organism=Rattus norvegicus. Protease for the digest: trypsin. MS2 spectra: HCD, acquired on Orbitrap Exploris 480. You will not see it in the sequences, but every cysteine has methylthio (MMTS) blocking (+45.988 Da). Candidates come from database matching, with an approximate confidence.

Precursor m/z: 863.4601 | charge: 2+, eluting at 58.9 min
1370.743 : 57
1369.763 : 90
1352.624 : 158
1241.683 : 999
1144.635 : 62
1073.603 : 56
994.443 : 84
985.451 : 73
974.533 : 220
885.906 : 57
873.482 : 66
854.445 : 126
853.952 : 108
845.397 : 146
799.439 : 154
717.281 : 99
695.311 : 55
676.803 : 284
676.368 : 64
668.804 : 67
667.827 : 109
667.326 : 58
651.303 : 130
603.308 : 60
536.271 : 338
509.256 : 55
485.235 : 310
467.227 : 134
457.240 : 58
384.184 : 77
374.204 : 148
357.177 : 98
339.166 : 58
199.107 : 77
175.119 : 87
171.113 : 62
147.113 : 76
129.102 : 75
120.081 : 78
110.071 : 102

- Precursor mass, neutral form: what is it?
  Multiplying (m/z − 1.00728) by 2 gives a neutral mass of 1724.906 Da.

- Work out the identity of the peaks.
  175.119 y(1); 873.482 y(7); 974.533 y(8); 1073.603 y(9); 1144.635 y(10); 1241.683 y(11); 1369.763 y(12); 199.107 b(2); 357.177 b(4); 485.235 b(5); 676.368 y(12)-H2O^2; 339.166 b(4)-H2O; 467.227 b(5)-H2O; 171.113 a(2); 457.240 a(5); 854.445 p-H2O^2

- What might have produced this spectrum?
  1. TPSAQPAVTTVQEQLR | 99%

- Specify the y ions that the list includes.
  y1, y7, y8, y9, y10, y11 and y12.